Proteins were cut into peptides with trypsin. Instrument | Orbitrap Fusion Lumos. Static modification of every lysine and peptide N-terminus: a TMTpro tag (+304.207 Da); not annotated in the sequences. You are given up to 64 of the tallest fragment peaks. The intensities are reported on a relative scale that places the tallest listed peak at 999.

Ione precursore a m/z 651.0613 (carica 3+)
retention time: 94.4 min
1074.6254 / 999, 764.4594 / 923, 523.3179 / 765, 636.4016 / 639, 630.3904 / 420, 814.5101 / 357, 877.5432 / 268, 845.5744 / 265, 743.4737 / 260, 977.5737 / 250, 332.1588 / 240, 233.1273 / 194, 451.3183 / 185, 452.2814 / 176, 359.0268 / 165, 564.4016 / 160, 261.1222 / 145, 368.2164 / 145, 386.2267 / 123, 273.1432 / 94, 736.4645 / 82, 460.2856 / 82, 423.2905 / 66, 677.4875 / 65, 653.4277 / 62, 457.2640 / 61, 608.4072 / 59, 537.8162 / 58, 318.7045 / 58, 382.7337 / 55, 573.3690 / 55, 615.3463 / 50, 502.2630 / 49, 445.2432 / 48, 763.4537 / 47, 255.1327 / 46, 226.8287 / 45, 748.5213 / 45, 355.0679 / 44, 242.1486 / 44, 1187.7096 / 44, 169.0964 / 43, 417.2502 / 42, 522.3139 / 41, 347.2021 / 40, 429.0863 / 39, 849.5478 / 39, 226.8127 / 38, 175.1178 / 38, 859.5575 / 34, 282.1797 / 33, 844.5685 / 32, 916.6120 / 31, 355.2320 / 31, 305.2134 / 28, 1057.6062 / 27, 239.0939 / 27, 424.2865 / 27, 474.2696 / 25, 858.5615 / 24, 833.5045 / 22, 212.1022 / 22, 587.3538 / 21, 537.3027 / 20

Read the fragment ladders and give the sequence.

Precursor at m/z 651.0613 and 3+, hence neutral mass 1950.162 Da.

Take water plus a proton (19.018) as the start and read the y series from the C-terminus:
y1 175.1178: +156.1000 = R
y3 347.2021: +172.0843 = perhaps A + T (order unknown)
y4 460.2856: +113.0835 = L/I
y5 573.3690: +113.0834 = L/I
y6 630.3904: +57.0214 = G
y7 743.4737: +113.0833 = L/I
y8 814.5101: +71.0364 = A
y9 977.5737: +163.0636 = Y
y10 1074.6254: +97.0517 = P
y11 1187.7096: +113.0842 = L/I
From the last y ion to the whole peptide (MH+): 763.46 = an unassigned stretch

b series, read from the N-terminus, beginning at a proton (1.007):
b1 452.2814: +451.2741 = F with the terminal +304.21
b2 523.3179: +71.0365 = A
b3 636.4016: +113.0837 = L/I
b4 764.4594: +128.0578 = Q
b5 877.5432: +113.0838 = L/I

From these steps alone: FALQLPYALGLL{172.0843}R. Any L could be I.

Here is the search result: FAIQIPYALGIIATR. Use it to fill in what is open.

AT accounts for the 172.0843 gap (calc. 172.085).
Total: 1950.163 Da calculated, 1950.162 Da from the precursor.

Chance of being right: 99%
Matched peaks: y10 1074.6254, b4 764.4594, b2 523.3179, b3 636.4016, y6 630.3904, y8 814.5101, b5 877.5432, y7 743.4737, y9 977.5737, int. PYA 332.1588, int. PY-28 233.1273, b1 452.2814, int. PY 261.1222, a4 736.4645, y4 460.2856, a3 608.4072, y10(2+) 537.8162, y5 573.3690, int. PYALGI 615.3463, int. QIPY 502.2630, int. IPYA 445.2432, int. IQ 242.1486, y11 1187.7096, y3 347.2021, a5 849.5478, y1 175.1178, int. IQI 355.2320, whole tag 305.2134, y10-17 1057.6062, a1 424.2865